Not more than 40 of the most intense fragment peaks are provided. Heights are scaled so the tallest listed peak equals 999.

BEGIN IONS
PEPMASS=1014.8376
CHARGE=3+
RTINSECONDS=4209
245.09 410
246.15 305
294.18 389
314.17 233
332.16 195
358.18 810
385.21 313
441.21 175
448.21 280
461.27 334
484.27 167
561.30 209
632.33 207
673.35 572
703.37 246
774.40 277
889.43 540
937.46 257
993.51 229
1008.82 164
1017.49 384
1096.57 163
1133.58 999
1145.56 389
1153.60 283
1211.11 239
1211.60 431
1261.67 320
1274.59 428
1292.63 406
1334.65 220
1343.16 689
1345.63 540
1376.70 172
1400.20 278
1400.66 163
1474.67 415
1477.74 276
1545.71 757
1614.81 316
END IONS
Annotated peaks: {"y4": 461.27, "y6": 673.35, "y7": 774.40, "y8": 937.46, "y10": 1133.58, "y11": 1261.67, "y12": 1376.70, "y13": 1477.74, "y14": 1614.81, "y19^2": 1096.57, "y20^2": 1153.60, "y21^2": 1211.11, "y22^2": 1292.63, "y23^2": 1343.16, "b2": 245.09, "b3": 358.18, "y23-NH3^2": 1334.65, "b3-CH4SO": 294.18, "b4-H2O": 441.21, "prec-H2O^3": 1008.82}
Likeliest peptide: M[Oxidation]PITYDNGFLFIHTDKPVYTPDQSVK, probability 99%
Modifications: oxidation on M1
Theoretical neutral mass: 3041.4845 Da
Explained intensity: 53%
Bonds covered: 15 of 25
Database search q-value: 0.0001
Protein match: Complement C5 (C5, P01031)
Protein positions: 117-142
Species: Homo sapiens
Observed mass: 3041.491 Da

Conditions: The sample was sourced from Homo sapiens. Sample details: material: depleted plasma; treatment: adalimumab; clinical group: axial spondyloarthritis, non-responder. The digestion used trypsin. Source instrument: Q Exactive HF.